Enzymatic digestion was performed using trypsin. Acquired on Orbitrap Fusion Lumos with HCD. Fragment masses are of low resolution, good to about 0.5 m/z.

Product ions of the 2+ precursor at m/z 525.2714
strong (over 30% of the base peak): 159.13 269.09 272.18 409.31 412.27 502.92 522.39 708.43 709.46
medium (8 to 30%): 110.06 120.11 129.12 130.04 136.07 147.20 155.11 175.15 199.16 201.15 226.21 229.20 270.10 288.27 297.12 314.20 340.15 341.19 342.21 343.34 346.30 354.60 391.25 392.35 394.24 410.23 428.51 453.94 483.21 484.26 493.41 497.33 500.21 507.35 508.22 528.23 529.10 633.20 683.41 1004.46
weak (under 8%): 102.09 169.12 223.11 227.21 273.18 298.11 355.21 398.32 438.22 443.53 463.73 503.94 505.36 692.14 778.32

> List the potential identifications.
  C[Nethylmaleimide]LWIHPR (confidence 99%)

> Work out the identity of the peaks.
y2 = 272.18; y3 = 409.31; y4 = 522.39; y5 = 708.43; immonium W = 159.13; b2 = 342.21; y1 = 175.15; a2 = 314.20; b3 = 528.23; immonium H = 110.06; y3 13C = 410.23; a1 = 201.15; y3-H2O = 391.25; a3 = 500.21; b6^2 = 438.22; b5 = 778.32; y4-NH3 = 505.36

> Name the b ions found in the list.
b2, b3, b5 and b6.

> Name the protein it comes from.
Oxysterol-binding protein-related protein 8 (OSBPL8, Q9BZF1, Homo sapiens), residues 494 to 500 (not unique: other genes encoding it, 1).